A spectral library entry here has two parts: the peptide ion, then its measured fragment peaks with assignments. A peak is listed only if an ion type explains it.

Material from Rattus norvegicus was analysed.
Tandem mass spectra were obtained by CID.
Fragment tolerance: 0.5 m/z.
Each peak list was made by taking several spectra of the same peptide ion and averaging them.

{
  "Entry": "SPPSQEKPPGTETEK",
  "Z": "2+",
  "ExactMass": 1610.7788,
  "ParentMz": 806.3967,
  "msms": [[264.20,15,"b3-18"],[377.20,3,"y3"],[608.30,9,"b6-18"],[626.10,27,"b6"],[664.20,4,"y6"],[714.60,52,"y13^2+"],[736.30,3,"b7-18"],[754.20,40,"b7"],[755.20,11,"b7 isotope"],[761.30,8,"y7"],[763.00,23,"y14^2+"],[797.40,18,"precursor-18^2+"],[840.30,12,"y8-18"],[858.30,100,"y8"],[859.40,36,"y8 isotope"],[986.30,20,"y9"],[1097.40,4,"y10-18"],[1106.40,2,"b11"],[1115.50,9,"y10"],[1116.30,6,"y10 isotope"],[1235.50,7,"b12"],[1236.50,3,"b12 isotope"],[1330.40,27,"y12"],[1331.50,16,"y12 isotope"],[1336.40,2,"b13"],[1409.50,3,"y13-18"],[1410.70,3,"y13-18 isotope"],[1427.40,18,"y13"],[1428.60,12,"y13 isotope"]]
}
Assignment confidence: 0.99

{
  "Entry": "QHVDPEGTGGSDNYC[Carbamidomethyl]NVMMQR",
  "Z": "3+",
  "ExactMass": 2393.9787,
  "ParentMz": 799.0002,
  "msms": [[303.20,15,"y2"],[434.30,52,"y3"],[435.20,10,"y3 isotope"],[463.20,12,"b4-17"],[565.30,100,"y4"],[566.40,27,"y4 isotope"],[647.90,10,"b13^2+"],[664.40,19,"y5"],[706.40,9,"b6"],[720.30,17,"b14-18^2+"],[729.40,40,"b14^2+"],[738.10,10,"y12^2+"],[763.40,42,"b7"],[766.60,22,"y13^2+"],[778.40,37,"y6"],[779.40,14,"y6 isotope"],[845.60,13,"y15^2+"],[864.40,13,"b8"],[866.60,16,"b16^2+"],[915.90,62,"b17^2+"],[938.40,48,"y7"],[939.50,20,"y7 isotope"],[958.60,31,"y17^2+"],[981.70,85,"b18^2+"],[1047.10,26,"b19^2+"],[1101.60,16,"y8"],[1111.00,32,"b20^2+"]]
}
Assignment confidence: 0.99

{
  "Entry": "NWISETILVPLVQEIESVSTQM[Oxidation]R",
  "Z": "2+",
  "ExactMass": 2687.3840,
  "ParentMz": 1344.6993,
  "msms": [[638.20,11,"y5"],[639.30,2,"y5 isotope"],[824.30,4,"y7"],[826.10,4,"b7-18"],[939.30,4,"b8-18"],[940.30,5,"b8-17"],[941.30,2,"b8-17 isotope"],[953.40,3,"y8"],[957.20,4,"b8"],[958.20,2,"b8 isotope"],[1021.30,9,"y18-18^2+ or y18-17^2+"],[1038.30,17,"b9-18"],[1056.30,17,"b9"],[1057.30,6,"b9 isotope"],[1323.60,6,"y11"],[1324.50,3,"y11 isotope"],[1632.60,100,"y14"],[1633.60,63,"y14 isotope"],[1731.70,15,"y15"],[1732.70,9,"y15 isotope"],[1844.70,8,"y16"],[1845.80,6,"y16 isotope"],[1864.70,3,"b16"],[1865.60,2,"b16 isotope"]]
}
Assignment confidence: 0.99